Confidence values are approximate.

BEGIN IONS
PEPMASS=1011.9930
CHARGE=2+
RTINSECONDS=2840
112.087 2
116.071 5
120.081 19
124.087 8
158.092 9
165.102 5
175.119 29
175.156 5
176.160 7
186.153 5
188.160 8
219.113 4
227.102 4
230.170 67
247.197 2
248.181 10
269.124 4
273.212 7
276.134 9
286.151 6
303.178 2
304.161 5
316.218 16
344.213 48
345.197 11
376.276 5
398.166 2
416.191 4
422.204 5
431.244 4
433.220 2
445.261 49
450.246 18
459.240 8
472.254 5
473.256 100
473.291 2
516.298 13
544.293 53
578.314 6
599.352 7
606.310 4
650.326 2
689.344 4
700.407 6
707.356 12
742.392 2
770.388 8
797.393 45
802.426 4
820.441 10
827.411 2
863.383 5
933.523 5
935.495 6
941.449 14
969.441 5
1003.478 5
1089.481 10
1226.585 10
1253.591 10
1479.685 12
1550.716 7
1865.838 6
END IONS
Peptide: (tmt)-NEAPEGNLGDFAEFQR (confident)
Precursor mass error: +3.4 ppm
Explained intensity: 74%
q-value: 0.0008
Species: Mus musculus
Observed mass: 2021.971 Da
Ion assignments: imm(R-NH3) at 112.087; imm(F) at 120.081; y1-NH3 at 158.092; y1 at 175.119; int(FA) at 219.113; int(PE) at 227.102; intact tag at 230.170; int(FQ) at 276.134; y2-NH3 at 286.151; y2 at 303.178; a1 at 316.218; b1 at 344.213; int(PEGN) at 398.166; y3-NH3 at 433.220; a2 at 445.261; y3 at 450.246; b2 at 473.256; a3 at 516.298; b3 at 544.293; y5 at 650.326; a5 at 742.392; b5 at 770.388; y6 at 797.393; b6 at 827.411; b7 at 941.449; y8 at 969.441; precursor-NH3++ at 1003.478; b10 at 1226.585; y11 at 1253.591; y13 at 1479.685; y14 at 1550.716

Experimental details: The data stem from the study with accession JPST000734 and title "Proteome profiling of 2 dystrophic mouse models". The sample was taken from Mus musculus. Proteins were proteolysed with trypsin. The fragmentation method was HCD, and the measurements were made on Q Exactive.